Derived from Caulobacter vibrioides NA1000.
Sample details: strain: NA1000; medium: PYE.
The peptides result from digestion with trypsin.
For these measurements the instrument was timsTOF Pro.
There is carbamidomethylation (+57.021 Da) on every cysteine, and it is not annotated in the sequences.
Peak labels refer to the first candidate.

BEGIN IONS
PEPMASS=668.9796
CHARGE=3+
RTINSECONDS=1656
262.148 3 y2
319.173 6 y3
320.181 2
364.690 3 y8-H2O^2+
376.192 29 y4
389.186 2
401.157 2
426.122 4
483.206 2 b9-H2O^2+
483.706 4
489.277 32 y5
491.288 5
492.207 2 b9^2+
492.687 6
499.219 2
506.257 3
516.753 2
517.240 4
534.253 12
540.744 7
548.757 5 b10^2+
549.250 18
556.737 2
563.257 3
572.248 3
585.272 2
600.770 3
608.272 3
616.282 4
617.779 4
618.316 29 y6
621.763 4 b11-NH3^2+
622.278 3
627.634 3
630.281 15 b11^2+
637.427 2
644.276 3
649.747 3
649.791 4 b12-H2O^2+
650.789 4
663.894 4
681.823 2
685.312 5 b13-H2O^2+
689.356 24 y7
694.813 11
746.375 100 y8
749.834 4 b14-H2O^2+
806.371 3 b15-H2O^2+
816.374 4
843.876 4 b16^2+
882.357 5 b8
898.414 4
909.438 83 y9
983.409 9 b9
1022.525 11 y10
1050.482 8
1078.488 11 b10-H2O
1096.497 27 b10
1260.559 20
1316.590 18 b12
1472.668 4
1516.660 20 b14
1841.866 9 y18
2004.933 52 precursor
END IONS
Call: YDM[Oxidation]GKVDGTLYGAELGGSR - almost certain
Modified residues: oxidation on M3
Calculated monoisotopic mass: 2003.9259 Da
Explained intensity: 75%
Bonds covered: 11 of 18
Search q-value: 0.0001
Source protein: TonB-dependent receptor (CCNA_03248, A0A0H3CB68)
Species: Caulobacter vibrioides
Precursor neutral mass: 2003.917 Da
Residues the ladder does not order: D2-G8, S18-R19